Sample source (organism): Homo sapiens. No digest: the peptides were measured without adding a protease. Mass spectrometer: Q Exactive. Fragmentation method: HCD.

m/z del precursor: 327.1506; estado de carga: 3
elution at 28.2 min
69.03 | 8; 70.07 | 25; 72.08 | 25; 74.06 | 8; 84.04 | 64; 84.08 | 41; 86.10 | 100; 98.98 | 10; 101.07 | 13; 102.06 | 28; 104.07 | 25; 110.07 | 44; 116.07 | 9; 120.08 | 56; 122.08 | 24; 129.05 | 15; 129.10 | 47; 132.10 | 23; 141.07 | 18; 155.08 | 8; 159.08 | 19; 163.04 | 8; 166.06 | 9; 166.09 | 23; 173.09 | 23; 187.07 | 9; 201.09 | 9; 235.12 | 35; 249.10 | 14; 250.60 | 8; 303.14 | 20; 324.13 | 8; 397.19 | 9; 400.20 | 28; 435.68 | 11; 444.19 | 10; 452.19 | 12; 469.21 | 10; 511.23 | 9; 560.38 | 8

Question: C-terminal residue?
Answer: Phenylalanine (F).

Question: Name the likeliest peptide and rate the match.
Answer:
1. GEHQQPHF (prob. 0.99)

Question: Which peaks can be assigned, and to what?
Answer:
mz,ion
70.07,imm P
84.04,imm E-H2O
101.07,imm Q
102.06,imm E
110.07,imm H
120.08,imm F
159.08,a2
166.09,y1
187.07,b2
303.14,y2
324.13,b3
397.19,y6 2+
400.20,y3
452.19,b4
511.23,y4-NH3

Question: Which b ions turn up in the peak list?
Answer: b2, b3 and b4.

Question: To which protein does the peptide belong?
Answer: Nuclear pore complex protein Nup205 (NUP205, Q92621), residues 115 to 122.

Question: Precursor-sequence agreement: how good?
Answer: The calculated m/z equals 327.1509; accordingly, the error equals -0.8 ppm.